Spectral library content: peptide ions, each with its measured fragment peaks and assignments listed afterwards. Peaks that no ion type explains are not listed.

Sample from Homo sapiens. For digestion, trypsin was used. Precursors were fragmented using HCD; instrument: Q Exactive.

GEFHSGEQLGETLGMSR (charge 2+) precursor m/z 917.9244
110.07 70 imm H
120.08 17 imm F
175.12 11 y1
225.10 11 internal HS
257.14 11 internal FH-CO
262.15 7 y2
285.13 19 internal FH
443.20 33 a4
450.21 19 y4
471.20 32 b4
530.24 11 a5
558.23 27 b5
563.30 9 y5
664.34 21 y6
742.35 18 y14-H2O(2+)
744.30 13 b7
751.36 46 y14(2+)
793.39 7 y7
815.89 8 y15-H2O(2+)
824.89 19 y15(2+)
850.41 49 y8
872.35 14 b8
908.92 27 prec-H2O(2+)
963.49 29 y9
985.44 11 b9
1091.55 26 y10
1220.59 12 y11
1277.62 65 y12
1346.64 10 y13-H2O
1364.65 100 y13
1501.71 9 y14
Reliability: 0.99